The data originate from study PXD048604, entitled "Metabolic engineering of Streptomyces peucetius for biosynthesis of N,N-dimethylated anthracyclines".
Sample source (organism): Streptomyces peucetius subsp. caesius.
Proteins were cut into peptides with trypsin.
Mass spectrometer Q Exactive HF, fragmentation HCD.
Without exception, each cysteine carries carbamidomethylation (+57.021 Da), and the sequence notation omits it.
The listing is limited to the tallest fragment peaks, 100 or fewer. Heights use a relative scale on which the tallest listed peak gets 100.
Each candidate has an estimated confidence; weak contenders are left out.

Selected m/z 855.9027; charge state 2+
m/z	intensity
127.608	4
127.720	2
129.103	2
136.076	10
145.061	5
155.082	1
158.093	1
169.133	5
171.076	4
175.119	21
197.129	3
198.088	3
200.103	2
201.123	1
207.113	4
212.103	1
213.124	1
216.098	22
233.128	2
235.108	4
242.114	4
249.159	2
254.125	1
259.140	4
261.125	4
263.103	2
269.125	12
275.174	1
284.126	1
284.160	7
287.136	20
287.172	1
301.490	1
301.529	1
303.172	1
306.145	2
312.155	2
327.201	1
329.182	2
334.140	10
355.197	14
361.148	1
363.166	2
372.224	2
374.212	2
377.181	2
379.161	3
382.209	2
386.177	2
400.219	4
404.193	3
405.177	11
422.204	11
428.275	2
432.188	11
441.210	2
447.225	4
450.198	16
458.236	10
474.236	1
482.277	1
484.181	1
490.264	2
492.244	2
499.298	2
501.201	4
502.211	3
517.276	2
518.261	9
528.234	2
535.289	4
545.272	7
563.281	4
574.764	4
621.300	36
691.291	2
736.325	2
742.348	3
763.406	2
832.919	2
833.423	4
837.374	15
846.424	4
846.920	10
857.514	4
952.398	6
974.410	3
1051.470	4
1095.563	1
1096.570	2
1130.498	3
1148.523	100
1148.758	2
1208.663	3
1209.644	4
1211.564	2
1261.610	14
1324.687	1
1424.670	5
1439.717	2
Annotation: 175.119 (y(1)) | 458.236 (y(4)) | 621.300 (y(5)) | 736.325 (y(6)) | 837.374 (y(7)) | 952.398 (y(8)) | 1051.470 (y(9)) | 1148.523 (y(10)) | 574.764 (y(10)^2) | 1261.610 (y(11)) | 1424.670 (y(12)) | 145.061 (b(2)) | 216.098 (b(3)) | 287.136 (b(4)) | 450.198 (b(5)) | 563.281 (b(6)) | 158.093 (y(1)-NH3) | 441.210 (y(4)-NH3) | 198.088 (b(3)-H2O) | 269.125 (b(4)-H2O) | 432.188 (b(5)-H2O) | 545.272 (b(6)-H2O) | 259.140 (a(4)) | 422.204 (a(5)) | 535.289 (a(6)) | 169.133 (internal PV-CO) | 197.129 (internal PV) | 200.103 (internal GAA) | 207.113 (internal AY-CO) | 233.128 (internal YP-CO) | 235.108 (internal AY) | 261.125 (internal YP) | 284.126 (internal PAD) | 306.145 (internal AAY) | 312.155 (internal PVD) | 363.166 (internal GAAY) | 528.234 (internal PVDTD) | 691.291 (internal PVDTDY) | 136.076 (immonium Y)
Interpretation: SGAAYLPVDTDYPADR (99%)
Modified residues: none
Formula: C75H111N19O27
Error: +0.7 ppm
Backbone bonds with an ion: 12 of 15